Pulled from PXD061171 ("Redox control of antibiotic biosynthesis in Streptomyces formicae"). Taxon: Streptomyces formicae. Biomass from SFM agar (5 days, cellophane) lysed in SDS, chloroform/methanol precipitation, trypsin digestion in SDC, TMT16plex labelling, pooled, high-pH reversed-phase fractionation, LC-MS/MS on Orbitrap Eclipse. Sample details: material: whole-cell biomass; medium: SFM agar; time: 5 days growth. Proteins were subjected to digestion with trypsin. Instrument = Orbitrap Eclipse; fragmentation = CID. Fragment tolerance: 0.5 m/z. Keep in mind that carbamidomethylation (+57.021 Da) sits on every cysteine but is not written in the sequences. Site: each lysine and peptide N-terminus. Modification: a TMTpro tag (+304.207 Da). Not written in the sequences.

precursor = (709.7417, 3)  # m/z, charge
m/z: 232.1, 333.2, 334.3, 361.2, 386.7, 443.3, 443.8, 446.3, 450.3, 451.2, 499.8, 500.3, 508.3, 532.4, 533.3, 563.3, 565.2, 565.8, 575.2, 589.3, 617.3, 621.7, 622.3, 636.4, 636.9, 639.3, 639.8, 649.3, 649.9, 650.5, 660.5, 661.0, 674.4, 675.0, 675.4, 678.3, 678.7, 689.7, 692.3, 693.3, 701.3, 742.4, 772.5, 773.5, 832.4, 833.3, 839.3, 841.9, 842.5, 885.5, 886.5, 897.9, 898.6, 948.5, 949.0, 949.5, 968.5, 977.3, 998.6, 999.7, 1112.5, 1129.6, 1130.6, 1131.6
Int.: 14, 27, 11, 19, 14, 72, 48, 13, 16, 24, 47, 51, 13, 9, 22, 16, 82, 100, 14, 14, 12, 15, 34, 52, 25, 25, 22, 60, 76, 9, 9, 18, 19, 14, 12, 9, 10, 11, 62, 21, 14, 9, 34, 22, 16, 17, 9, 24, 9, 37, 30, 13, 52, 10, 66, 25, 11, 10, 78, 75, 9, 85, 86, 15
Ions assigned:
  232.1 y2 +GR
  333.2 y3 +T
  446.3 y4 +L
  575.2 y5 +E
  832.4 y7 +EQ
  1129.6 y10 +PSL
  565.8 y10++
  622.3 y11++ +L
  678.3 y12++ +L
  772.5 b4
  885.5 b5 +L
  998.6 b6 +L
  897.9 b13++
  949.0 b14++ +T
  977.3 b15++ +G
  1112.5 y10-NH3
  773.5 b4 iso1
Candidates, best first:
1. LAPWLLPSLEQELTGR	0.99
Chemical formula: C92[13C]7H160N22[15N]2O27 | Precursor error: -1.3 ppm | Bonds covered: 9 of 15 | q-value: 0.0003 | Order taken from the database: L1-W4, P7-L9, E10-Q11